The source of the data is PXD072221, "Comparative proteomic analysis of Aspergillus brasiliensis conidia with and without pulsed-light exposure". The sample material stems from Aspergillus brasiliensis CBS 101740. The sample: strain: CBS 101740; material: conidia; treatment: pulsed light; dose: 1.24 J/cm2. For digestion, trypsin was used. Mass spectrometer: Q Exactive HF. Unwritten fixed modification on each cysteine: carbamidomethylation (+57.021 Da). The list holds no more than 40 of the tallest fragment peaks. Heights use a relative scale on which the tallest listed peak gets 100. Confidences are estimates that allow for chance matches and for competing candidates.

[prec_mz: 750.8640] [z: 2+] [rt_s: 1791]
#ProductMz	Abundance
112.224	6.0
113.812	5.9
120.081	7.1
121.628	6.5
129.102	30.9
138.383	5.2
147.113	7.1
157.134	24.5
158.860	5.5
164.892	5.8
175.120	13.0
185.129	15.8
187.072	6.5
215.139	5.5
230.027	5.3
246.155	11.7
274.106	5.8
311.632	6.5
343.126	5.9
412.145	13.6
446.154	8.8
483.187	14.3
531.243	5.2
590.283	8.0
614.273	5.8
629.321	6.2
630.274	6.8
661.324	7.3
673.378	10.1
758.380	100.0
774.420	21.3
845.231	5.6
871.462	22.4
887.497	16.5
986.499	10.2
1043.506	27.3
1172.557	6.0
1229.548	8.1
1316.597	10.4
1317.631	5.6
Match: ALSGEGDLPASGAEAR, probability 0.90
PTMs: none
Chemical formula: C61H101N19O25
Theoretical neutral mass: 1499.7216 Da
Precursor mass error: -5.4 ppm
Share of listed intensity explained: 54%
Bonds covered: 10 of 15
From protein: Gfo/Idh/MocA-like oxidoreductase N-terminal domain-containing protein (ASPBRDRAFT_57958, A0A1L9UAE0)
Species: Aspergillus brasiliensis
Residues the ladder does not order: A1-L2, S3-G4, S11-E14
Peaks accounted for:
758.38 y8
1043.51 y11
157.13 a2
871.46 y9
185.13 b2
175.12 y1
246.16 y2
1316.60 y14
986.50 y10
590.28 y6
661.32 y7
630.27 b7
187.07 int(GE)
1172.56 y12